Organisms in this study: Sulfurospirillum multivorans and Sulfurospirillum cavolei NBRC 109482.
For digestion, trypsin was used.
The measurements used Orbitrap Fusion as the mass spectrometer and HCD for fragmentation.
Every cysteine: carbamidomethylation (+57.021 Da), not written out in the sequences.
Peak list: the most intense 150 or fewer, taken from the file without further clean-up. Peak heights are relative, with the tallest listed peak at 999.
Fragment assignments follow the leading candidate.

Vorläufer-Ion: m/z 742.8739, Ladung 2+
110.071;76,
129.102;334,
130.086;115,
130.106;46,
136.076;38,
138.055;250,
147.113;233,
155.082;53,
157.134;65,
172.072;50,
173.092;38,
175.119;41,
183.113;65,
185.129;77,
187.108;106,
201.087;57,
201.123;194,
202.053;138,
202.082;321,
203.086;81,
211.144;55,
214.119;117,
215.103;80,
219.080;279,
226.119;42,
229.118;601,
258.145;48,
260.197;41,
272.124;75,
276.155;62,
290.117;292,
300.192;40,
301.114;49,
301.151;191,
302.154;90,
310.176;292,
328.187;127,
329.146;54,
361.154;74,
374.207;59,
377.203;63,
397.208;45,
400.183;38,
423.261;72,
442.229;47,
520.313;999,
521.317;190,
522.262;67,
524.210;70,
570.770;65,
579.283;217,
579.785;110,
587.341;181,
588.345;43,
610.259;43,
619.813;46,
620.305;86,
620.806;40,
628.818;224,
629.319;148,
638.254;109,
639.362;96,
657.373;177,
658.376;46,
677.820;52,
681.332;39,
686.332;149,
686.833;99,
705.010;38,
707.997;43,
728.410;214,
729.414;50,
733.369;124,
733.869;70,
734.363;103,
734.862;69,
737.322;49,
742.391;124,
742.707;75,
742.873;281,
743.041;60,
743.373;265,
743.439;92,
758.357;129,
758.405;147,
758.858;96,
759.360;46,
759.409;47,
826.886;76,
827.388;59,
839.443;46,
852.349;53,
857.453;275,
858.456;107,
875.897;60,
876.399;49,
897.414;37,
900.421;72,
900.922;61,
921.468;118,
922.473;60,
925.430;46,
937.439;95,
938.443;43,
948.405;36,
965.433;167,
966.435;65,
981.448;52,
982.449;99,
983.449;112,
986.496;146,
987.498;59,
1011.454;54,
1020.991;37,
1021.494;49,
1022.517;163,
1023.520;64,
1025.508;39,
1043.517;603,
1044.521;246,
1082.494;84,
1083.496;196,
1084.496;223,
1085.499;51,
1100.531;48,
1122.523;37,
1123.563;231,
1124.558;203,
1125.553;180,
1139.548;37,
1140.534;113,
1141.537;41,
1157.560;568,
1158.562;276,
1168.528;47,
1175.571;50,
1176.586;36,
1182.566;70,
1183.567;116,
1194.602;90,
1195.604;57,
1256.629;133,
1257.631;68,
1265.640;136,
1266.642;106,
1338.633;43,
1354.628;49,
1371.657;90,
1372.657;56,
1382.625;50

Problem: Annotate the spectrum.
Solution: y4 520.313, y9 1043.517, b2 229.118, y10 1157.560, y1-H2O 129.102, y2 310.176, precursor 2+ 742.873, y10 isotope 1158.562, y7 857.453, precursor 2+ isotope 743.373, y9 isotope 1044.521, y1 147.113, y11 2+ 628.818, y10 2+ 579.283, y6 728.410, a2 201.123, y4 isotope 521.317, y5 657.373, b9 965.433, y12 2+ 686.332, y11 2+ isotope 629.319, y8 986.496, y11 1256.629, b3 328.187, internal VN 214.119, y1-NH3 130.086, y10-NH3 1140.534, y10 2+ isotope 579.785, y7 isotope 858.456, internal DV-CO 187.108, precursor-NH3 2+ 734.363, y12 2+ isotope 686.833, a9 937.439, y12 1371.657, y11-NH3 2+ 620.305, internal DV 215.103, imm H 110.071, y3 423.261, precursor-NH3 2+ isotope 734.862, y11 isotope 1257.631, y9 2+ 522.262, b9 isotope 966.435, y10-NH3 2+ 570.770, internal PLY 374.207, y8 isotope 987.498, internal EA 201.087, y12 isotope 1372.657, internal PL 211.144, internal DVN 329.146, y12-NH3 2+ 677.820, y6 isotope 729.414, internal NG 172.072, b11 1175.571, internal NGE 301.114, y12-NH3 1354.628, b4 442.229, y7-H2O 839.443, y11-H2O 2+ 619.813, y1-H2O isotope 130.106, y5 isotope 658.376, b12 1338.633, a9 isotope 938.443, y10-NH3 isotope 1141.537, a3 300.192, y11-NH3 2+ isotope 620.806, y9-H2O 1025.508, internal EA-CO 173.092, internal VNGE 400.183, imm Y 136.076, y10-H2O 1139.548, b9-NH3 948.405

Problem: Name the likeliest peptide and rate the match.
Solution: IDVNGEEAHPLYK 0.99

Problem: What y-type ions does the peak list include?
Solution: y1, y2, y3, y4, y5, y6, y7, y8, y9, y10, y11 and y12.

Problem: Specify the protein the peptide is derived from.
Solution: Glutathione peroxidase (gpo, A0AA86DYH7, Sulfurospirillum multivorans), residues 95 to 107.